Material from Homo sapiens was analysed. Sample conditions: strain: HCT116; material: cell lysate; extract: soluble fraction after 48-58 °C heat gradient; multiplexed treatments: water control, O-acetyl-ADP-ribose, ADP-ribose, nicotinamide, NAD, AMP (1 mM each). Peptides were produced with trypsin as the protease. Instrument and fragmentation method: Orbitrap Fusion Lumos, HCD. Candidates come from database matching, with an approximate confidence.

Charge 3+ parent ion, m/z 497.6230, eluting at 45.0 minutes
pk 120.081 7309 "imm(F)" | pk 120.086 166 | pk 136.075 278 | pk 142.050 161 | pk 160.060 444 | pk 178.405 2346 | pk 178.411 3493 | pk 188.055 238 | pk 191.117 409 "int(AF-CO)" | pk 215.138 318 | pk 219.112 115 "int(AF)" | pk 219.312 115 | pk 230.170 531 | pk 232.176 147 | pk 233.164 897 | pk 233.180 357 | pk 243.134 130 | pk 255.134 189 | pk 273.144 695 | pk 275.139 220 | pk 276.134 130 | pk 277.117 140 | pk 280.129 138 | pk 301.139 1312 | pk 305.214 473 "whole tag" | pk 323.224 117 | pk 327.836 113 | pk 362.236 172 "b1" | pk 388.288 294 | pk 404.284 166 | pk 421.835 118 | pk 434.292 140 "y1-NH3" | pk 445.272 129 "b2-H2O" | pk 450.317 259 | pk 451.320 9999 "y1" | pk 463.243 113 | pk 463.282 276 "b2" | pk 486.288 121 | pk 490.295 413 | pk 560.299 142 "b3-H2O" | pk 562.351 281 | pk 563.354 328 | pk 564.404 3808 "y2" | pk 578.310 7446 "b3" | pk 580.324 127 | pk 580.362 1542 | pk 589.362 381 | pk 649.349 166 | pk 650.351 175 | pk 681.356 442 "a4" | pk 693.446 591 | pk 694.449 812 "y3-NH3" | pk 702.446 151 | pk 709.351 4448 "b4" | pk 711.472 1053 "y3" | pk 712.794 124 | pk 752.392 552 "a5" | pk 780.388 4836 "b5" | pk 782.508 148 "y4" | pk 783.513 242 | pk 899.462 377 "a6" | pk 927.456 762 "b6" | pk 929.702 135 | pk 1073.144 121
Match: [+304.2071]-GTDMAFLK[+304.2071]
ID confidence: confident
Elemental formula: C55[13C]14H113N11[15N]4O18S
Calculated monoisotopic mass: 1489.8460 Da
Matched intensity: 70%
Bond coverage: 7 of 7
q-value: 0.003
From protein: rRNA N(6)-adenosine-methyltransferase METTL5 (METTL5, Q9NRN9)